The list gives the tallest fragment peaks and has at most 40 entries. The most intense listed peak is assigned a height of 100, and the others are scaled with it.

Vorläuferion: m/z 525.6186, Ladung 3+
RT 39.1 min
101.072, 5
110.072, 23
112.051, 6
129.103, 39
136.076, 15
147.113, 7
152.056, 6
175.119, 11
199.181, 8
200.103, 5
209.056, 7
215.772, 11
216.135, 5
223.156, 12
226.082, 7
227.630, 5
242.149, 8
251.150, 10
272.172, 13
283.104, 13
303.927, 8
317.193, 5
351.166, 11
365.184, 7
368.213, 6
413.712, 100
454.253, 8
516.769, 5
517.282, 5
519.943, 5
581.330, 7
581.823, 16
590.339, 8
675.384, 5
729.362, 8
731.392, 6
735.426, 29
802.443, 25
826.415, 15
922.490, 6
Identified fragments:
* 175.12 = y1 +R
* 317.19 = y3 +AA
* 454.25 = y4 +H
* 227.63 = y4++
* 735.43 = y7 +PAL
* 368.21 = y7++
* 590.34 = y11++
* 675.38 = y13++ +GI
* 226.08 = b2 +[-17.0265]-QN
* 283.10 = b3 +G
* 581.33 = y11-H2O++
* 581.82 = y11-NH3++
* 209.06 = b2-NH3
* 519.94 = parent-NH3+++
* 101.07 = imm Q
* 110.07 = imm H
Matches:
* [-17.0265]-QNGIQTSKPALHAAR - 99%
Error: +0.9 ppm | Cleavages seen: 7 of 14 | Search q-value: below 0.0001 | Residues the ladder does not order: Q1-N2, Q5-K8, P9-L11

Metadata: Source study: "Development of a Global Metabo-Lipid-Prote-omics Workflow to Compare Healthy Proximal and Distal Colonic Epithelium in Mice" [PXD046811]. This one is from Mus musculus. Recorded for this sample: genotype: wild type; health: healthy. The protease here was trypsin. Measured on Q Exactive HF-X (HCD).